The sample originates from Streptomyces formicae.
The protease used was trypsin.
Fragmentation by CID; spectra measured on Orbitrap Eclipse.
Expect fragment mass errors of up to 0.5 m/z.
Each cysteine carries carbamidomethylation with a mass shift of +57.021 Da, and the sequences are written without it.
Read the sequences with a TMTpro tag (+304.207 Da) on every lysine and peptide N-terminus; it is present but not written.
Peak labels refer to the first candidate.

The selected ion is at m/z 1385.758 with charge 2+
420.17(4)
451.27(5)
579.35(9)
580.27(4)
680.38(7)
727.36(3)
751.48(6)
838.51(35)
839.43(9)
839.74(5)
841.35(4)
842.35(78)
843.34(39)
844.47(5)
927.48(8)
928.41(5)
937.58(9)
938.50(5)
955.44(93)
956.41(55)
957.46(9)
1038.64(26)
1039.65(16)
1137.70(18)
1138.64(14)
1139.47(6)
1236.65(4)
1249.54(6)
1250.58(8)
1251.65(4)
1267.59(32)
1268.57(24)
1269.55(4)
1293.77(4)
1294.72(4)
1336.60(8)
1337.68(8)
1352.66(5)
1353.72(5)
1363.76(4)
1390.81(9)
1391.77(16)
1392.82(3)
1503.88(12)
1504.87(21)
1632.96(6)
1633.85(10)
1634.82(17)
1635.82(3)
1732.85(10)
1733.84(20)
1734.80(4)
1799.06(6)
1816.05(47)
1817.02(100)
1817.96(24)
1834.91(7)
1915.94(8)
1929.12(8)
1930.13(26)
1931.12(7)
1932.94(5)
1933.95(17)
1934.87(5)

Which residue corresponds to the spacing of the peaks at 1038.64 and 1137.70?
The gap amounts to 99.06; the matching residue is valine (V) at residue mass 99.07.

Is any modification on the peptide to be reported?
No.

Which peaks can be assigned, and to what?
451.27: y1, 579.35: y3, 680.38: y4, 751.48: y5, 838.51: y6, 937.58: y7, 1038.64: y8, 1137.70: y9, 1236.65: y10, 1293.77: y11, 1390.81: y12, 1503.88: y13, 1816.05: y16, 1929.12: y17, 420.17: b1, 580.27: b2, 727.36: b3, 842.35: b4, 955.44: b5, 1267.59: b8, 1633.85: b12, 1732.85: b13, 1932.94: b15, 1799.06: y16-NH3, 1249.54: b8-H2O, 1250.58: b8-NH3, 1363.76: b9-NH3, 1915.94: b15-NH3, 927.48: a5, 1352.66: a9, 839.43: y6 iso1, 843.34: b4 iso1, 938.50: y7 iso1, 956.41: b5 iso1, 1039.65: y8 iso1, 1138.64: y9 iso1, 1251.65: b8-NH3 iso1, 1268.57: b8 iso1, 1294.72: y11 iso1

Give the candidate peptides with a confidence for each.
{"DCFDIPSQLPGVVTVSATGAK": 0.90}